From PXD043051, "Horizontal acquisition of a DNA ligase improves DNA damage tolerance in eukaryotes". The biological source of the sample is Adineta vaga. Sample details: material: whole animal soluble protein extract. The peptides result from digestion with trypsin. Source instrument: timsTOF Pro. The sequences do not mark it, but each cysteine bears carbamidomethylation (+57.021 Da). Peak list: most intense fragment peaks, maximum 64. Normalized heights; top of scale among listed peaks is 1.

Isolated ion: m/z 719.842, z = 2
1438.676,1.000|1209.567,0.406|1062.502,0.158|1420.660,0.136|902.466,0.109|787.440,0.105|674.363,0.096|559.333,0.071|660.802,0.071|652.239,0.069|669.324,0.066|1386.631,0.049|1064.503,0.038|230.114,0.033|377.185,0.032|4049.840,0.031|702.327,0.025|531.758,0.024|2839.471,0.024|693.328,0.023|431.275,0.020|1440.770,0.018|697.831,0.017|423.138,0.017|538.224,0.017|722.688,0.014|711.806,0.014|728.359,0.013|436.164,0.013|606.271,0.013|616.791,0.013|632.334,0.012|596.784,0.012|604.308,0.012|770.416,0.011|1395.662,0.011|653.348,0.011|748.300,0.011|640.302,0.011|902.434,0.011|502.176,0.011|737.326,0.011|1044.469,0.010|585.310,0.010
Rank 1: TQFCDIDQQKR
Reliability: near certain, 99%
Modified residues: only the fixed ones | Chemical formula: C59H95N19O21S | Calculated monoisotopic mass: 1437.6671 Da | Share of listed intensity explained: 81% | Bonds covered: 8 of 10 | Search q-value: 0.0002 | Measured neutral mass: 1437.669 Da | Residues the ladder does not order: Q9-R11
What each peak is:
- 431.275: y3
- 559.333: y4
- 674.363: y5
- 787.440: y6
- 902.466: y7
- 1062.502: y8
- 531.758: y8++
- 1209.567: y9
- 669.324: y10++
- 230.114: b2
- 377.185: b3
- 652.239: b5
- 770.416: y6-NH3
- 1044.469: y8-H2O
- 596.784: y9-NH3++
- 660.802: y10-NH3++
- 748.300: b6-NH3
- 1438.676: p
- 423.138: FCD internal
- 436.164: QFC internal